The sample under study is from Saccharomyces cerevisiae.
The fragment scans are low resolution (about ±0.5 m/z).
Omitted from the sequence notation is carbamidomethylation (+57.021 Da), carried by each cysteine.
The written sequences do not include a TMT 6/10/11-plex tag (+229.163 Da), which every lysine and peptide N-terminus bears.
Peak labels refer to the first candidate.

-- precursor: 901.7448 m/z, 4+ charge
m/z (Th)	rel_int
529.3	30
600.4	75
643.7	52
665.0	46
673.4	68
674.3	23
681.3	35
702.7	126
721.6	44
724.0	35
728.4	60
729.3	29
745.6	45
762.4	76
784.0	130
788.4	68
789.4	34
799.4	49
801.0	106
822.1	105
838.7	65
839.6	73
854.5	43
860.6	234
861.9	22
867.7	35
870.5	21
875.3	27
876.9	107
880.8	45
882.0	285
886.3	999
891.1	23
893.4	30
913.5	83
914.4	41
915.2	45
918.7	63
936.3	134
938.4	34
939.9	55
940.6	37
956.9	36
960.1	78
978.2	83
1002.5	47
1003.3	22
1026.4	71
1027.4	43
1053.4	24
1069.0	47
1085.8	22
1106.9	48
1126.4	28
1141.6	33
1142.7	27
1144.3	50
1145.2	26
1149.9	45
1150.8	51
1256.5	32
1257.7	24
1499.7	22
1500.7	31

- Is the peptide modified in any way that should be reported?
  Yes, the peptide has oxidation on M7.

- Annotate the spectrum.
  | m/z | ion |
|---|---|
| 529.3 | y4 |
| 600.4 | y5 +A |
| 728.4 | y6 +Q |
| 799.4 | y7 +A |
| 913.5 | y8 +N |
| 1141.6 | y10 +DL |
| 1499.7 | y14 |
| 673.4 | b4 |
| 788.4 | b5 +D |
| 822.1 | b16^3 |
| 860.6 | b17^3 +D |
| 936.3 | b19^3 +LN |
| 978.2 | y18^2 or y22^3 |
| 674.3 | b4 iso1 |
| 729.3 | y6 iso1 |
| 789.4 | b5 iso1 |
| 914.4 | y8 iso1 |
| 1142.7 | y10 iso1 |

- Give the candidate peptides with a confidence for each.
  LSQDDKM(ox)KTQLLGADDDLNAQAQIIR
Certainty: 0.99
Other contenders: none in contention